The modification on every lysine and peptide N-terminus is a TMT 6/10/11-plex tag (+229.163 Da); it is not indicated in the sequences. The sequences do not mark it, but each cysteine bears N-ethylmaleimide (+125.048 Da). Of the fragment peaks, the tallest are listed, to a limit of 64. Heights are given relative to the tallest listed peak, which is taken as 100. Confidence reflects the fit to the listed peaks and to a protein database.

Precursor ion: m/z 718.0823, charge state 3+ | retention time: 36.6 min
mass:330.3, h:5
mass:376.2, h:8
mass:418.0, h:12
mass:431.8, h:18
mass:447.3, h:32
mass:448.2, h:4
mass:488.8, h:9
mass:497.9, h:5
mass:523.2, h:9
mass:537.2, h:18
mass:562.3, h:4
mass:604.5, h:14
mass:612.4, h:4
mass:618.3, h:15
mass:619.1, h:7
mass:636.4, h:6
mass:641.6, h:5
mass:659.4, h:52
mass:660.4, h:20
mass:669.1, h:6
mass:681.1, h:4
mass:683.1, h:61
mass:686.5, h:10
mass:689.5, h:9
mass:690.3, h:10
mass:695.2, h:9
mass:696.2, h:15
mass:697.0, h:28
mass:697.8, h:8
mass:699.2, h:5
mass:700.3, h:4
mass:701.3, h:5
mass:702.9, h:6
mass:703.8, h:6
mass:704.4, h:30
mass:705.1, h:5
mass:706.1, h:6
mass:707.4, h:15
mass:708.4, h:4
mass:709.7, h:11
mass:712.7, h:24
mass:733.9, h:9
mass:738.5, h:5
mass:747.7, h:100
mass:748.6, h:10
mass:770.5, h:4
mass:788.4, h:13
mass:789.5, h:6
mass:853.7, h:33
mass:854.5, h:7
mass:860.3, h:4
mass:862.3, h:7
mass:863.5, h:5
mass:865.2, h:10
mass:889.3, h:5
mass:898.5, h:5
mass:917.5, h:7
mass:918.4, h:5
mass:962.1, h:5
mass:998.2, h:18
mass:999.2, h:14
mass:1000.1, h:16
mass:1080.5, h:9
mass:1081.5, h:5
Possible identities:
#1 KQFPLYEEPDAK (99%)
Share of listed intensity explained: 50% | From protein: A-kinase anchor protein 8 (Akap8, Q9DBR0) | Taxon: Mus musculus
Fragment annotation:
m/z 330.3: y4^2+
m/z 376.2: y1
m/z 431.8: b3^2+
m/z 447.3: y2
m/z 448.2: y2 isotope
m/z 537.2: b5^2+
m/z 562.3: y3
m/z 618.3: b6^2+
m/z 659.4: y4
m/z 660.4: y4 isotope
m/z 683.1: b7^2+
m/z 747.7: b8^2+
m/z 770.5: y5-H2O
m/z 788.4: y5
m/z 789.5: y5 isotope
m/z 853.7: b10^2+
m/z 917.5: y6
m/z 918.4: y6 isotope
m/z 1080.5: y7
m/z 1081.5: y7 isotope

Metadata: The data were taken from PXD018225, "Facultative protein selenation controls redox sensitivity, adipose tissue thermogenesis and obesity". The sample under study is from Mus musculus. Cleaved with trypsin. Spectra were acquired by CID fragmentation; the instrument was LTQ Orbitrap Velos. Expect fragment mass errors of up to 0.5 m/z.